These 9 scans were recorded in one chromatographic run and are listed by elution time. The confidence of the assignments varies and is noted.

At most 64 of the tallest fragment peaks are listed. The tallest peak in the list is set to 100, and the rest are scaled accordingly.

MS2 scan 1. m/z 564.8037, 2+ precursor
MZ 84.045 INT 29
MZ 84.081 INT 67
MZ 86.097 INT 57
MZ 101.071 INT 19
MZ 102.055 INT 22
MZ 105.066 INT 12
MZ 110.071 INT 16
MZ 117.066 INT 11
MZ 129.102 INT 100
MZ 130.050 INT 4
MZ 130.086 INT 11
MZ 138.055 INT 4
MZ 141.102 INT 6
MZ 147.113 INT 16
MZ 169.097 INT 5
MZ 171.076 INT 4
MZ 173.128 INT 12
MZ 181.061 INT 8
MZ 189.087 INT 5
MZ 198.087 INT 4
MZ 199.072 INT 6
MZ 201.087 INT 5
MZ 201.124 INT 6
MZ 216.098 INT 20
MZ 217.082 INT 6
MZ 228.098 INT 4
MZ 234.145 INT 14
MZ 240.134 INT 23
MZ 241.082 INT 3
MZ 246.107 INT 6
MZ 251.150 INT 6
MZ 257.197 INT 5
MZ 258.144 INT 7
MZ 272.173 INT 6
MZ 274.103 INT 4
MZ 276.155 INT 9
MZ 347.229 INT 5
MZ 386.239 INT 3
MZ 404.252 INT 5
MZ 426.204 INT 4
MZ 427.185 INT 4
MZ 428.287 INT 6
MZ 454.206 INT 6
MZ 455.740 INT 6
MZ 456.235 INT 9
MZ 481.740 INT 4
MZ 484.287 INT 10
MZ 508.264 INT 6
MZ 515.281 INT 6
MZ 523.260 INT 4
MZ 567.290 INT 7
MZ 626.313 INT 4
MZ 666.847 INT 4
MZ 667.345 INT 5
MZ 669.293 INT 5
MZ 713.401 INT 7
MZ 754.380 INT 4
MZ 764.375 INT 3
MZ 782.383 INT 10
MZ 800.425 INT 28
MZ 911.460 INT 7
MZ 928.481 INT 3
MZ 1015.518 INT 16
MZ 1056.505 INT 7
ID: ISQSTQHISK, probability 0.50 / LSQSTQHISK, probability 0.50
Mass alone cannot separate the I and L versions.
Peak labels, taking the likeliest candidate: 84.045 [Imm-Q-NH3], 84.081 [Imm-K-NH3], 86.097 [Imm-L/I], 101.071 [Imm-Q], 110.071 [Imm-H], 129.102 [y1-H2O+], 130.086 [y1-NH3+], 147.113 [y1+], 173.128 [a2+], 201.124 [b2+], 234.145 [y2+], 347.229 [y3+], 454.206 [int(STQH)], 455.740 [y8-H2O++], 456.235 [y8-NH3++], 484.287 [y4+], 508.264 [y9++], 713.401 [y6+], 754.380 [a7+], 764.375 [b7-H2O+], 782.383 [b7+], 800.425 [y7+], 911.460 [y8-NH3+], 928.481 [y8+], 1015.518 [y9+]

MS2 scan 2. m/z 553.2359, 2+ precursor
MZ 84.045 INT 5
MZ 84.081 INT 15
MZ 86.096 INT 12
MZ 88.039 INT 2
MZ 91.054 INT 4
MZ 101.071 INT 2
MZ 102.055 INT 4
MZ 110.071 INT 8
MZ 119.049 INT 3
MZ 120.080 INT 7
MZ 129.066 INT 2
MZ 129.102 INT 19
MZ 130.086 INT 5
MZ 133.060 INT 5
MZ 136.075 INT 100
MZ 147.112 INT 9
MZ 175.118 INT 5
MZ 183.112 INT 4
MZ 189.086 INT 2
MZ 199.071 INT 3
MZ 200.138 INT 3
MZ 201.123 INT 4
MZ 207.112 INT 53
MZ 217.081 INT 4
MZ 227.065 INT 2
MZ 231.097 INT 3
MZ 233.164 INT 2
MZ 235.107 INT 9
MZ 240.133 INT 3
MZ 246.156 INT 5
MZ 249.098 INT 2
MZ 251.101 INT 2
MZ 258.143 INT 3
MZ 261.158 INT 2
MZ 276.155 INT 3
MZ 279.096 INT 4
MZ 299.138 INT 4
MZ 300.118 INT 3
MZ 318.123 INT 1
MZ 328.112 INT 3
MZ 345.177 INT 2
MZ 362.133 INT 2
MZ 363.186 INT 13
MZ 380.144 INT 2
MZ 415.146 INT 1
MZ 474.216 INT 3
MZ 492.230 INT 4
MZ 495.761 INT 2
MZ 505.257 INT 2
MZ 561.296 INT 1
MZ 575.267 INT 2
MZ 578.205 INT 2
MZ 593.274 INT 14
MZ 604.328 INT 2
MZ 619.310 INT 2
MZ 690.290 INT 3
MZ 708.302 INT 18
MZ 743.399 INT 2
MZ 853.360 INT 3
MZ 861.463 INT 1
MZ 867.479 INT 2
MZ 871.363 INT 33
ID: AYYDTESEK, probability 0.99
Formula: C48H68N10O20
Explained intensity: 77%
Stretches of unproven order: A1-Y2
Peak labels: 84.045 [Imm-E-H2O], 84.081 [Imm-K-NH3], 88.039 [Imm-D], 102.055 [Imm-E], 129.102 [y1-H2O+], 130.086 [y1-NH3+], 136.075 [Imm-Y], 147.112 [y1+], 189.086 [int(DT-CO)], 199.071 [int(DT-H2O)], 207.112 [a2+], 217.081 [int(DT)], 231.097 [int(TE)], 235.107 [b2+], 251.101 [int(YD-CO)], 258.143 [y2-H2O+], 276.155 [y2+], 279.096 [int(YD)], 345.177 [y3-H2O+], 362.133 [int(YDT-H2O)], 363.186 [y3+], 380.144 [int(YDT)], 474.216 [y4-H2O+], 492.230 [y4+], 575.267 [y5-H2O+], 593.274 [y5+], 690.290 [y6-H2O+], 708.302 [y6+], 853.360 [y7-H2O+], 871.363 [y7+]

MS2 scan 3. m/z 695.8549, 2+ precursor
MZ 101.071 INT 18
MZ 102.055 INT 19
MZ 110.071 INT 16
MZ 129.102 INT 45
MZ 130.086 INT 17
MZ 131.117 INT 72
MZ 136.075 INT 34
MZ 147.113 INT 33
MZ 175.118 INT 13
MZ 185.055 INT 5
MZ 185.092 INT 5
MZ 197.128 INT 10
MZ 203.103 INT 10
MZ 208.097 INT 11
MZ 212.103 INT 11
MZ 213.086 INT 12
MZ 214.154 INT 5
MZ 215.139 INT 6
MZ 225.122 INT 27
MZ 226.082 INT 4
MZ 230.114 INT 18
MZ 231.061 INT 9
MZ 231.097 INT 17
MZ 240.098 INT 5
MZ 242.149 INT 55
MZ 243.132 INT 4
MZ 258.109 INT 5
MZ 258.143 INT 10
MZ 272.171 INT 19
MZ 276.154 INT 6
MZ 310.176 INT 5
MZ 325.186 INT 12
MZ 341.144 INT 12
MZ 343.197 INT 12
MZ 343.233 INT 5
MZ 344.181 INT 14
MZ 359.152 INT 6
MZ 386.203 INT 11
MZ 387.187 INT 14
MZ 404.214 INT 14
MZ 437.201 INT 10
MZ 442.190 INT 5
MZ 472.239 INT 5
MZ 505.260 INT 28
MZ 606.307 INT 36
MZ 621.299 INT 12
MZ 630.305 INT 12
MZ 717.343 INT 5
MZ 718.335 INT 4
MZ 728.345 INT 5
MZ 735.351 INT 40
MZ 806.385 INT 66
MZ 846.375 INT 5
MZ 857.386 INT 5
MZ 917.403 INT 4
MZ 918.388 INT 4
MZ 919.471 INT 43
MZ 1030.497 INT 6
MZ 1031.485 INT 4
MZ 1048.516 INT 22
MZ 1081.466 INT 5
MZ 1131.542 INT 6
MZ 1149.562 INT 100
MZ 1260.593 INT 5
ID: LQTELAETTQEK, probability 0.99
Formula: C58H99N15O24
Explained intensity: 75%
Protein match: BICD (MEDL_60630, A0A8S3V3Q7)
Stretches of unproven order: L1-Q2
Peak labels: 101.071 [Imm-Q], 102.055 [Imm-E], 129.102 [y1-H2O+], 130.086 [y1-NH3+], 147.113 [y1+], 185.092 [int(TT-H2O)], 203.103 [int(TT)], 212.103 [int(QT-H2O)], 213.086 [int(TE-H2O)], 214.154 [a2+], 215.139 [int(EL-CO)], 225.122 [b2-NH3+], 230.114 [int(QT)], 231.097 [int(TE)], 240.098 [int(QE-H2O)], 242.149 [b2+], 243.132 [int(EL)], 258.109 [int(QE)], 258.143 [y2-H2O+], 276.154 [y2+], 325.186 [b3-H2O+], 341.144 [int(QTE-H2O)], 343.197 [b3+], 344.181 [int(TEL)], 359.152 [int(QTE)], 386.203 [y3-H2O+], 387.187 [y3-NH3+], 404.214 [y3+], 472.239 [b4+], 505.260 [y4+], 606.307 [y5+], 630.305 [y11-H2O++], 717.343 [y6-H2O+], 735.351 [y6+], 806.385 [y7+], 919.471 [y8+], 1030.497 [y9-H2O+], 1031.485 [y9-NH3+], 1048.516 [y9+], 1131.542 [y10-H2O+], 1149.562 [y10+], 1260.593 [y11-NH3+]

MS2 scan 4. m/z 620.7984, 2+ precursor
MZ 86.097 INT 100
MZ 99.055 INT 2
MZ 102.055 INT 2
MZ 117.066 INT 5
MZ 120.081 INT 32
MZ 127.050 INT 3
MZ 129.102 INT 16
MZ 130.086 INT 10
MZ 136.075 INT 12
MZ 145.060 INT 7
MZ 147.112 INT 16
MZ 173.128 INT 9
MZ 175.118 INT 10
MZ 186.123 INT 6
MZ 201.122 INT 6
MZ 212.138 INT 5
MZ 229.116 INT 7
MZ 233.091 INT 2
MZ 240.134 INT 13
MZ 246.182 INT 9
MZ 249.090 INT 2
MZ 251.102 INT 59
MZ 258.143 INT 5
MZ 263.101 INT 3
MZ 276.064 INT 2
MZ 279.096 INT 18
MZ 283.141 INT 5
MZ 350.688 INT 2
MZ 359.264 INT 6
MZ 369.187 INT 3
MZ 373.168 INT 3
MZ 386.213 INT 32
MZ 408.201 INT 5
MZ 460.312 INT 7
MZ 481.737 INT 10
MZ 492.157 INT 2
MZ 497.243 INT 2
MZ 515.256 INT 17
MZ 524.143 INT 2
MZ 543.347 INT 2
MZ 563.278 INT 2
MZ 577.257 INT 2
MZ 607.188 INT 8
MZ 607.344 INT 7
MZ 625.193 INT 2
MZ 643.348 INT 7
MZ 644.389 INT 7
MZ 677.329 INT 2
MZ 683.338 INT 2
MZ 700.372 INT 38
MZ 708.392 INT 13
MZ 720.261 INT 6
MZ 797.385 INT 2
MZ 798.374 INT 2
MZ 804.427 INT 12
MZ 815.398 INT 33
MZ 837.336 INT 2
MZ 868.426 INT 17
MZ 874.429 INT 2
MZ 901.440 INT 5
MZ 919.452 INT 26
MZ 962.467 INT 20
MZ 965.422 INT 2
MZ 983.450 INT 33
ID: GSIDC(cam)TM(ox)TIVK, probability 0.99
Formula: C50H89N13O19S2
Explained intensity: 44%
Protein match: ADP/ATP translocase (MEDL_43957, A0A8S3TBB4)
Stretches of unproven order: G1-S2
Peak labels: 86.097 [Imm-L/I], 117.066 [a2+], 127.050 [b2-H2O+], 129.102 [y1-H2O+], 130.086 [y1-NH3+], 145.060 [b2+], 147.112 [y1+], 240.134 [b3-H2O+], 246.182 [y2+], 258.143 [b3+], 359.264 [y3+], 373.168 [b4+], 460.312 [y4+], 524.143 [int(DC(cam)TM(ox))], 543.347 [y5-CH4SO+], 607.344 [y5+], 708.392 [y6+], 804.427 [y7-CH4SO+], 868.426 [y7+], 919.452 [y8-CH4SO+], 983.450 [y8+]

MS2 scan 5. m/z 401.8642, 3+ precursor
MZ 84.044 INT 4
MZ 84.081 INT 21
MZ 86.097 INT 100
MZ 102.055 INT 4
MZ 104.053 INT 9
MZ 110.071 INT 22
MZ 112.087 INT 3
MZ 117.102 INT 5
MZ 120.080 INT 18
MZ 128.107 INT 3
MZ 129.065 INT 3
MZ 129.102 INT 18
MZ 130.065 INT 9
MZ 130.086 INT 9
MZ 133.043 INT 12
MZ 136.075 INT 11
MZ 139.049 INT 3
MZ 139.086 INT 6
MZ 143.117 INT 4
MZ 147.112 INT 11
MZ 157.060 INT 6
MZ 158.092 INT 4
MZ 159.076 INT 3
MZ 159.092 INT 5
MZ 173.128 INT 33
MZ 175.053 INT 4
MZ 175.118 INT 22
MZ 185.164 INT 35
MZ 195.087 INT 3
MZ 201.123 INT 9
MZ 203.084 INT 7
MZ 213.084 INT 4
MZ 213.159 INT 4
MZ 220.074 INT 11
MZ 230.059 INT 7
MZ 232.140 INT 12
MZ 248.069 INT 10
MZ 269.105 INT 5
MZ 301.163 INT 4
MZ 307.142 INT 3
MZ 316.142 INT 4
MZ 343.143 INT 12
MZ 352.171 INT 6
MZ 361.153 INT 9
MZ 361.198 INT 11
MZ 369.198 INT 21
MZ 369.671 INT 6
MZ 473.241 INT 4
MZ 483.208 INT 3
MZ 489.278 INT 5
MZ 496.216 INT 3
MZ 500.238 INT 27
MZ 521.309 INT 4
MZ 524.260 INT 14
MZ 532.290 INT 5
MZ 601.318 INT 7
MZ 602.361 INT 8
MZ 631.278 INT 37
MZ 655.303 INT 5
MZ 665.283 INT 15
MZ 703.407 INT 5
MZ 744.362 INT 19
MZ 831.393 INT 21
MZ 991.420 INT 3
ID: LVC(cam)SLMMHGR, probability 0.99
Formula: C49H86N16O13S3
Explained intensity: 65%
Protein match: RP-S5e (MEDL_35216, A0A8S3STG6)
Stretches of unproven order: L1-V2
Peak labels: 86.097 [Imm-L/I], 104.053 [Imm-M], 110.071 [Imm-H], 112.087 [Imm-R-NH3], 133.043 [Imm-C(cam)], 158.092 [y1-NH3+], 173.128 [int(SL-CO)], 175.118 [y1+], 185.164 [a2+], 195.087 [int(HG)], 201.123 [int(SL)], 213.159 [b2+], 220.074 [int(C(cam)S-CO)], 230.059 [int(C(cam)S-H2O)], 232.140 [y2+], 248.069 [int(C(cam)S)], 269.105 [int(MH)], 316.142 [y5++], 343.143 [int(C(cam)SL-H2O)], 352.171 [y3-NH3+], 361.153 [int(C(cam)SL)], 369.198 [y3+], 483.208 [y4-NH3+], 496.216 [y8++], 500.238 [y4+], 631.278 [y5+], 744.362 [y6+], 831.393 [y7+], 991.420 [y8+]

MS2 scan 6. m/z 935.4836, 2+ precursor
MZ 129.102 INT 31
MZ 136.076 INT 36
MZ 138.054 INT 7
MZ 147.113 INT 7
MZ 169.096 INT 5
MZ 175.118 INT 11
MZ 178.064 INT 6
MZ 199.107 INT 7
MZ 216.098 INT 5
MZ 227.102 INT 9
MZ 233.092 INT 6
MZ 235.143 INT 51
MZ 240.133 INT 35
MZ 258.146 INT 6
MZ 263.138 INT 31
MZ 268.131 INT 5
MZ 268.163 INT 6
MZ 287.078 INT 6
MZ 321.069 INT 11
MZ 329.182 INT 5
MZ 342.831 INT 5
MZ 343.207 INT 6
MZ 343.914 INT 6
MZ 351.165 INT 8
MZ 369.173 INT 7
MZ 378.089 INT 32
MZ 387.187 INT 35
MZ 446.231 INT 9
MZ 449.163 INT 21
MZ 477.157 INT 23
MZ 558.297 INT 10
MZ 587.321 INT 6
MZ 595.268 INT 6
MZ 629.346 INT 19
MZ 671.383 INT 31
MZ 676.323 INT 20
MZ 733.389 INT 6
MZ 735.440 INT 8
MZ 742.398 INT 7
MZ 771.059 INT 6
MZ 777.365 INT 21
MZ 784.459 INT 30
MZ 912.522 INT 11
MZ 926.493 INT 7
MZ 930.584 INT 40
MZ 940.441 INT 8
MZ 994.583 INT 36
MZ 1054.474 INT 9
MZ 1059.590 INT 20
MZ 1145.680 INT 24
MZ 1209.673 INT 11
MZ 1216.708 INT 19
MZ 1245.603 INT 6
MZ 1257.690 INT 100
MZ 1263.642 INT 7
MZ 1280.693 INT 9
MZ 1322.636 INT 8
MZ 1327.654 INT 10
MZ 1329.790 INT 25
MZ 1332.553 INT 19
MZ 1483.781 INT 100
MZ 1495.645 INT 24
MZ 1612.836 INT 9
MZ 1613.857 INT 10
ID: EKEPEPTFQILTNPAR, probability 0.90
Formula: C83H132N22O27
Explained intensity: 45%
Protein match: PSMD1 (MEDL_53867, A0A8S3U7V1)
Stretches of unproven order: E1-K2, P4-E5, P6-T7, T12-N13, P14-A15
Peak labels: 169.096 [int(PA)], 175.118 [y1+], 199.107 [int(PT)], 216.098 [int(TN)], 227.102 [int(EP)], 240.133 [b2-H2O+], 258.146 [b2+], 329.182 [int(LTN)], 343.207 [y3+], 369.173 [b3-H2O+], 387.187 [b3+], 558.297 [y5+], 587.321 [int(PTFQI)], 595.268 [b5-H2O+], 629.346 [y11++], 671.383 [y6+], 733.389 [y13-H2O++], 742.398 [y13++], 784.459 [y7+], 912.522 [y8+], 926.493 [p-H2O++], 940.441 [b8-H2O+], 1059.590 [y9+], 1257.690 [y11+], 1483.781 [y13+], 1612.836 [y14+]

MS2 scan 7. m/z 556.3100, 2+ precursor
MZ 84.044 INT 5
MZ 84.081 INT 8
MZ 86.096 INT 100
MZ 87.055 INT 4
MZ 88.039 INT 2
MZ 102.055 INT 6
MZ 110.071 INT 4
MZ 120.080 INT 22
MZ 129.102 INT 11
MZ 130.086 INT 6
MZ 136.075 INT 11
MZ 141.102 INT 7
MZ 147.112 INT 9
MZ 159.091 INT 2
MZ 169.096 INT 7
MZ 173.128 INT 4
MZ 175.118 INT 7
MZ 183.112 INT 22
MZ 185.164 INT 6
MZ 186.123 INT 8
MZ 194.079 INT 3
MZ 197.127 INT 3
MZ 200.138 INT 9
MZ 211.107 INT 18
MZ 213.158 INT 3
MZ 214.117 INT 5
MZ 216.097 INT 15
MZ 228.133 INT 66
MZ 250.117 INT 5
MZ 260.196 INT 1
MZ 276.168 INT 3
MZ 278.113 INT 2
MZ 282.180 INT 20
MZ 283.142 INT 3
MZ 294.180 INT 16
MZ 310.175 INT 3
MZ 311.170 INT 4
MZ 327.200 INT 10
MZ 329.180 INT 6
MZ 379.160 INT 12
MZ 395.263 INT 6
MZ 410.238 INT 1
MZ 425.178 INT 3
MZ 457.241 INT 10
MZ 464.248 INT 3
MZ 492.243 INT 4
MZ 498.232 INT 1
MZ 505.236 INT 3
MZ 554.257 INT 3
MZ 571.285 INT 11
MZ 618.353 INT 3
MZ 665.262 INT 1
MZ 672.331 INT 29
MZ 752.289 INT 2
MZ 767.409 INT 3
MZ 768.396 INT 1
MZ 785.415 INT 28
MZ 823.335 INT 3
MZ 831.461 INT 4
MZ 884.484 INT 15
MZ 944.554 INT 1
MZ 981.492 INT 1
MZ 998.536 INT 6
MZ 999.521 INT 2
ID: LNVLTNYFK, probability 0.99
Formula: C53H82N12O14
Explained intensity: 78%
Protein match: Uncharacterized protein (MEDL_9578, A0A8S3QH57)
Stretches of unproven order: L1-N2
Peak labels: 84.081 [Imm-K-NH3], 86.096 [Imm-L/I], 87.055 [Imm-N], 120.080 [Imm-F], 129.102 [y1-H2O+], 130.086 [y1-NH3+], 136.075 [Imm-Y], 147.112 [y1+], 185.164 [int(VL-CO)], 186.123 [int(NV-CO)], 200.138 [a2+], 211.107 [b2-NH3+], 213.158 [int(VL)], 214.117 [int(NV)], 216.097 [int(TN)], 228.133 [b2+], 250.117 [int(NY-CO)], 276.168 [y2-H2O+], 278.113 [int(NY)], 294.180 [y2+], 310.175 [b3-NH3+], 311.170 [int(LTN-H2O)], 327.200 [b3+], 329.180 [int(LTN)], 379.160 [int(TNY)], 425.178 [int(NYF)], 457.241 [y3+], 492.243 [int(LTNY)], 554.257 [y4-NH3+], 571.285 [y4+], 672.331 [y5+], 767.409 [y6-H2O+], 768.396 [y6-NH3+], 785.415 [y6+], 884.484 [y7+], 981.492 [y8-NH3+]

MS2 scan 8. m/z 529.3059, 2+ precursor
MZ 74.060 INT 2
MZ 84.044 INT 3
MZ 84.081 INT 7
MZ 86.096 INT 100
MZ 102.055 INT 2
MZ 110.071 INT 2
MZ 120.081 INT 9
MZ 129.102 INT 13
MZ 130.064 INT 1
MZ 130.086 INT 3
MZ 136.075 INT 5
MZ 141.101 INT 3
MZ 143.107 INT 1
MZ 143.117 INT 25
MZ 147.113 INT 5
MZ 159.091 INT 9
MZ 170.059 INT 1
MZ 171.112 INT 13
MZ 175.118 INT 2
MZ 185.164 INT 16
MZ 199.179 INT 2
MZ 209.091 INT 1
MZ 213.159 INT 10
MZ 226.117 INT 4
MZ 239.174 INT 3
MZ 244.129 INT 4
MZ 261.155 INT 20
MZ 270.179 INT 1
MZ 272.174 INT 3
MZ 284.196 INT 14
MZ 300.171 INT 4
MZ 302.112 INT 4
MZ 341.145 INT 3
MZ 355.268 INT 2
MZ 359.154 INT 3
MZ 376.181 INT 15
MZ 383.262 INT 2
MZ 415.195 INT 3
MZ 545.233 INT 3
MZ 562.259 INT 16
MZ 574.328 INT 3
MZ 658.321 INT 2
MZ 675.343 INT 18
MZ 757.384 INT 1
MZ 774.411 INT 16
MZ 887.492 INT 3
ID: GLIVLWDNK, probability 0.99
Formula: C50H80N12O13
Explained intensity: 87%
Stretches of unproven order: G1-L2
Peak labels: 84.081 [Imm-K-NH3], 86.096 [Imm-L/I], 129.102 [y1-H2O+], 130.086 [y1-NH3+], 143.117 [a2+], 147.113 [y1+], 159.091 [Imm-W], 171.112 [b2+], 185.164 [int(IV-CO)], 213.159 [int(IV)], 244.129 [y2-NH3+], 261.155 [y2+], 272.174 [int(LW-CO)], 284.196 [b3+], 300.171 [int(LW)], 302.112 [int(WD)], 355.268 [a4+], 359.154 [y3-NH3+], 376.181 [y3+], 383.262 [b4+], 415.195 [int(LWD)], 545.233 [y4-NH3+], 562.259 [y4+], 658.321 [y5-NH3+], 675.343 [y5+], 757.384 [y6-NH3+], 774.411 [y6+], 887.492 [y7+]

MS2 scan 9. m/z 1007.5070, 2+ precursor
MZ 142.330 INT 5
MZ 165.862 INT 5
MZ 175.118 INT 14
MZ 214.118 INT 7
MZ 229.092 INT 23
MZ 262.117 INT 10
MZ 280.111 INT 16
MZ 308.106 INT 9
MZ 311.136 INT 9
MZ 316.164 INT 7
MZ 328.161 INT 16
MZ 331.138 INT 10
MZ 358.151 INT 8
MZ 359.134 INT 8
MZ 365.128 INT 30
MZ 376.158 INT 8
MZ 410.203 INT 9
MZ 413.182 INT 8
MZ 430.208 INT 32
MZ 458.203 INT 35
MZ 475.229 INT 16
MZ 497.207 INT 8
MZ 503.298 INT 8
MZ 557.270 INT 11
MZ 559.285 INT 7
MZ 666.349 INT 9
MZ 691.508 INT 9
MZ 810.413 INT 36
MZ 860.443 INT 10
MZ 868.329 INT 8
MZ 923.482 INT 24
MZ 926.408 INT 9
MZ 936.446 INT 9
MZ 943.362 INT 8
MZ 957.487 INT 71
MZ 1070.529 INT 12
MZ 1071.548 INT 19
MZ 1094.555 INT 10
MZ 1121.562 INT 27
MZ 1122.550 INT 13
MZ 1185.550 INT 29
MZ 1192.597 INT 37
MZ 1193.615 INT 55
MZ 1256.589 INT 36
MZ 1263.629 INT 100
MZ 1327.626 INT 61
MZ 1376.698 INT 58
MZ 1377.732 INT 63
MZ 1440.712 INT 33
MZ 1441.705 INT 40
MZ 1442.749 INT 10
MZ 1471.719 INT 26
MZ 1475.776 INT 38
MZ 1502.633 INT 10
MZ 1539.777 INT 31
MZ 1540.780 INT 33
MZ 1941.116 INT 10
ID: FNGGVVIAADM(ox)LGSYGLSAR, probability 0.99
Formula: C88H140N24O28S
Explained intensity: 57%
Protein match: Proteasome subunit beta (MEDL_16952, A0A8S3RB77)
Stretches of unproven order: F1-N2, G13-S14, G16-A19
Peak labels: 175.118 [y1+], 214.118 [int(GGV)], 229.092 [int(NGG)], 262.117 [b2+], 316.164 [y3-NH3+], 328.161 [int(NGGV)], 358.151 [b4-H2O+], 359.134 [b4-NH3+], 376.158 [b4+], 458.203 [b5-NH3+], 475.229 [b5+], 503.298 [y5+], 557.270 [b6-NH3+], 666.349 [y6+], 810.413 [y8+], 923.482 [y9+], 1070.529 [y10+], 1121.562 [y11-CH4SO+], 1185.550 [y11+], 1192.597 [y12-CH4SO+], 1256.589 [y12+], 1263.629 [y13-CH4SO+], 1327.626 [y13+], 1440.712 [y14+], 1441.705 [y14+ isotope], 1475.776 [y15-CH4SO+], 1539.777 [y15+], 1540.780 [y15+ isotope]

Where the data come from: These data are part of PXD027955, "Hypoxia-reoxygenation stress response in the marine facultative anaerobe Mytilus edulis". The sample was prepared from Mytilus edulis. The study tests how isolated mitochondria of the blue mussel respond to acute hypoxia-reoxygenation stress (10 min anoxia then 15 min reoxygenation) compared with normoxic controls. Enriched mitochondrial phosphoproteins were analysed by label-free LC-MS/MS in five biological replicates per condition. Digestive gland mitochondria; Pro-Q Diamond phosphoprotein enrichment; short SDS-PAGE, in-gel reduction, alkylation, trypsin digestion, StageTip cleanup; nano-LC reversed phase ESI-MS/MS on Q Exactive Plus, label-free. Experimental condition: material: digestive gland mitochondria; extract: phosphoprotein enrichment; treatment: hypoxia-reoxygenation (10 min anoxia, 15 min reoxygenation). The digesting enzyme was trypsin.